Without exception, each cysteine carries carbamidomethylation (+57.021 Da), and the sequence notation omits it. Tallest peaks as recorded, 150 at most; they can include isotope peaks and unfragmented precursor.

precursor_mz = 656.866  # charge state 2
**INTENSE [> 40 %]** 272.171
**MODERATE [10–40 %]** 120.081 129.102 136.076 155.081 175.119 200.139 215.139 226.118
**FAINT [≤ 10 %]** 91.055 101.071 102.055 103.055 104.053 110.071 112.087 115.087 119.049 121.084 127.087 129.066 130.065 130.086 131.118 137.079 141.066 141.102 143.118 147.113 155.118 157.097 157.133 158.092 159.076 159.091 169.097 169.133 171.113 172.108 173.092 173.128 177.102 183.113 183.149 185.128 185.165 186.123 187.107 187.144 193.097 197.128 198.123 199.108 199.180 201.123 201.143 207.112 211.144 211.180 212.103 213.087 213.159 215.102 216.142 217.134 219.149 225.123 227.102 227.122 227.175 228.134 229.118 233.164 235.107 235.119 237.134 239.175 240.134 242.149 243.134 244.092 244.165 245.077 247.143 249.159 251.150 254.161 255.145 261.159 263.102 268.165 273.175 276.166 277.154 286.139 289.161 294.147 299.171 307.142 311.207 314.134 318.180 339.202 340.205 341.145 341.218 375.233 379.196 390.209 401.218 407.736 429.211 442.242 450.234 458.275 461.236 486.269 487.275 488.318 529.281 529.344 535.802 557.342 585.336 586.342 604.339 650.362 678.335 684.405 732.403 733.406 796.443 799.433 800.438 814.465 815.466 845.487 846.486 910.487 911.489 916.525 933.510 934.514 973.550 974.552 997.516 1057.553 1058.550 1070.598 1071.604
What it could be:
  ELPGALFVVDPR: 99%
Elemental formula: C61H97N15O17
Theoretical neutral mass: 1311.7187 Da
Explained intensity: 57%
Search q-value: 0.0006
Protein match: Small ribosomal subunit protein uS2 (rpsB, A3DE59)
Residues: 156-167
Organism: Acetivibrio thermocellus
Measured neutral mass: 1311.717 Da
Residues whose order the peaks leave open: E1-L2, V9-D10
Marked peaks:
- GA-CO internal, 101.071
- a1, 102.055
- imm(R-NH3), 112.087
- imm(F), 120.081
- imm(F) isotope, 121.084
- PG-CO internal, 127.087
- GA internal, 129.066
- PG internal, 155.081
- AL-CO internal, 157.133
- y1-NH3, 158.092
- y1, 175.119
- LP-CO internal, 183.149
- AL internal, 185.128
- VD-CO internal, 187.107
- LP internal, 211.144
- DP internal, 213.087
- VD internal, 215.102
- a2, 215.139
- a2 isotope, 216.142
- FV-CO internal, 219.149
- b2-H2O, 225.123
- PGA internal, 226.118
- PGA internal isotope, 227.122
- LF-CO internal, 233.164
- GAL internal, 242.149
- b2, 243.134
- FV internal, 247.143
- y2-H2O, 254.161
- y2-NH3, 255.145
- LF internal, 261.159
- LPG internal, 268.165
- y2, 272.171
- y2 isotope, 273.175
- LPGA internal, 339.202
- LPGA internal isotope, 340.205
- b4-H2O, 379.196
- b5-H2O, 450.234
- FVVD internal, 461.236
- y4, 486.269
- y4 isotope, 487.275
- y10^2+, 535.802
- y5, 585.336
- y5 isotope, 586.342
- y6, 732.403
- y6 isotope, 733.406
- y7, 845.487
- y7 isotope, 846.486
- y8, 916.525
- y9, 973.550
- y9 isotope, 974.552
- y10, 1070.598
- y10 isotope, 1071.604

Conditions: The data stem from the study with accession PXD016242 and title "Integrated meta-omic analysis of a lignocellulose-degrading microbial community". Sample details: organism: SEM1b microbial consortium (Ruminiclostridium thermocellum, Coprothermobacter proteolyticus, Methanothermobacter thermautotrophicus and others); material: cells from culture; medium: spruce cellulose medium; time: 18 h. The digesting enzyme was trypsin. Spectra were acquired by HCD fragmentation; the instrument was Q Exactive.